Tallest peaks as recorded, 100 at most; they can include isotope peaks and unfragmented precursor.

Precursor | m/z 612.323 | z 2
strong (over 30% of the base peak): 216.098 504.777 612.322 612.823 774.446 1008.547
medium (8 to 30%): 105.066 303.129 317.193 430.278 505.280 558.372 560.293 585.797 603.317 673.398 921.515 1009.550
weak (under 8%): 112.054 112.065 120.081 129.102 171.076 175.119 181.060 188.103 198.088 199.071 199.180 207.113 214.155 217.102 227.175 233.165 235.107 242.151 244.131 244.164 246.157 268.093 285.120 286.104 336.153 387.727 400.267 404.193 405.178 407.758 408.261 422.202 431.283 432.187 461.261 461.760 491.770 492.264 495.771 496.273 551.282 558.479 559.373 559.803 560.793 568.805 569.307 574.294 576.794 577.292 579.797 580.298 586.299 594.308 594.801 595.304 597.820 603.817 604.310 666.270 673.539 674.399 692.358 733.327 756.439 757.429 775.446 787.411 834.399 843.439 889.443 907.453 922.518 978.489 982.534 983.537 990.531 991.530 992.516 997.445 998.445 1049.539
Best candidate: SQSFTDKLAAR
Reliability: 99%
Elemental formula: C52H86N16O18
Share of listed intensity explained: 82%
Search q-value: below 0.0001
Source protein: Orotidine-5'-phosphate decarboxylase (Amuc_1223, B2URG3)
Position in protein: 5-15
Species: Akkermansia muciniphila
Ions assigned: y1 = 175.119, y2 = 246.157, y3 = 317.193, y4 = 430.278, y5 = 558.372, y6 = 673.398, y7 = 774.446, y7++ = 387.727, y8 = 921.515, y8++ = 461.261, y9 = 1008.547, y9++ = 504.777, y10++ = 568.805, b2 = 216.098, b3 = 303.129, b6 = 666.270, b8 = 907.453, b9 = 978.489, y7-H2O = 756.439, y9-H2O = 990.531, y9-H2O++ = 495.771, y10-H2O++ = 559.803, y10-NH3++ = 560.293, b2-H2O = 198.088, b2-NH3 = 199.071, b3-H2O = 285.120, b3-NH3 = 286.104, b4-H2O = 432.187, b8-H2O = 889.443, a2 = 188.103, parent-H2O++ = 603.317, parent++ = 612.322, internal SF-CO = 207.113, internal SF = 235.107, internal DK = 244.131, internal SFT = 336.153, imm F = 120.081, b2 13C = 217.102, y4 13C = 431.283, y8++ 13C = 461.760, y9-H2O++ 13C = 496.273, y9++ 13C = 505.280, y5 13C = 559.373, y10-NH3++ 13C = 560.793, y10++ 13C = 569.307, parent-H2O++ 13C = 603.817, parent++ 13C = 612.823, y6 13C = 674.399, y7 13C = 775.446, y8 13C = 922.518, y9-H2O 13C = 991.530, y9 13C = 1009.550

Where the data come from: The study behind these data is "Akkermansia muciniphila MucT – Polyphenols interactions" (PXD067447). The sample was taken from Akkermansia muciniphila ATCC BAA-835. Sample conditions: strain: MucT (ATCC BAA-835); material: cells; medium: basal medium; treatment: vehicle control; time: 12 h. Enzymatic digestion was performed using trypsin. Which instrument and fragmentation? Orbitrap Exploris 480 and HCD.